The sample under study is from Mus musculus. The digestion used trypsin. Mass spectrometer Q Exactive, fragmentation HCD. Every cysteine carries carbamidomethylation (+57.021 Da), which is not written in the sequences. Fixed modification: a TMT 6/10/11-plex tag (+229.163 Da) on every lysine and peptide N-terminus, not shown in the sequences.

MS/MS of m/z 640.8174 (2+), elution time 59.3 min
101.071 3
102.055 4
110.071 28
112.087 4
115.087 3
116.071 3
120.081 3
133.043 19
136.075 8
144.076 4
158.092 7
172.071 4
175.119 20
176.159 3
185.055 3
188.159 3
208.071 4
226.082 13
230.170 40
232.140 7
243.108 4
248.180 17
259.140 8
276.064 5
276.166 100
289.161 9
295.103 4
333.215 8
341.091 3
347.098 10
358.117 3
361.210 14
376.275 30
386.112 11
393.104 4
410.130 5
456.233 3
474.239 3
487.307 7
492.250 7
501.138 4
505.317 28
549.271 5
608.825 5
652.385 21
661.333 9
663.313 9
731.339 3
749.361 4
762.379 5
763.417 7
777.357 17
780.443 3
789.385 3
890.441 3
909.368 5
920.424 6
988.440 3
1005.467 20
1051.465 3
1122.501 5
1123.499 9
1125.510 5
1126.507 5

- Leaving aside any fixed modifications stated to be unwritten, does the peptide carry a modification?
  No, none.

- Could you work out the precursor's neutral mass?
  The calculation (m/z − 1.00728) × 2 returns 1279.620 Da.

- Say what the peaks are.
  175.119 is y1 +R; 276.166 is y2 +T; 789.385 is y7; 920.424 is y8 +M; 361.210 is b1 +M; 492.250 is b2 +M; 549.271 is b3 +G; 663.313 is b4 +N; 777.357 is b5 +N; 890.441 is b6 +I; 1005.467 is b7 +D; 158.092 is y1-NH3; 259.140 is y2-NH3; 474.239 is b2-H2O; 988.440 is b7-NH3; 333.215 is a1; 749.361 is a5; 112.087 is Imm-R-NH3; 230.170 is whole tag

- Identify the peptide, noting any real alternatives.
  #1 MMGNNIDTR [very strong]